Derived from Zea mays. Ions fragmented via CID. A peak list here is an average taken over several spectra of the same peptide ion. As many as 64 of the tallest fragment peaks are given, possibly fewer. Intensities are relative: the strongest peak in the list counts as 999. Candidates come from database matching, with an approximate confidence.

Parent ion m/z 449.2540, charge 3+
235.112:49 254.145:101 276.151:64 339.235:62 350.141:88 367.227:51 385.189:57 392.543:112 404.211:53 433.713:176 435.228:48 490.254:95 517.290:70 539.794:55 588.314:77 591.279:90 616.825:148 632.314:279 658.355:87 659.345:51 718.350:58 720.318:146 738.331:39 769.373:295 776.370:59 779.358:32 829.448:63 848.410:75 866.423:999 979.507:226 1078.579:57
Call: IGPVLPHDIQEK (prob. 99%)
Modifications: none
Chemical formula: C61H100N16O18
Calculated mass: 1344.7402 Da
Bonds covered: 10 of 11
Residues whose order the peaks leave open: E11-K12
Explained peaks:
| m/z | ion |
|---|---|
| 276.151 | y2+ |
| 404.211 | y3+ |
| 517.290 | y4+ |
| 632.314 | y5+ |
| 769.373 | y6+ |
| 385.189 | y6++ |
| 866.423 | y7+ |
| 433.713 | y7++ |
| 979.507 | y8+ |
| 490.254 | y8++ |
| 1078.579 | y9+ |
| 539.794 | y9++ |
| 588.314 | y10++ |
| 392.543 | y10+++ |
| 616.825 | y11++ |
| 367.227 | b4+ |
| 829.448 | b8+ |
| 848.410 | y7-H2O+ |
| 339.235 | a4+ |
| 235.112 | int. PH |
| 254.145 | int. GPV |
| 350.141 | int. PHD |
| 591.279 | int. PHDIQ |
| 659.345 | int. PVLPHD |
| 720.318 | int. PHDIQE |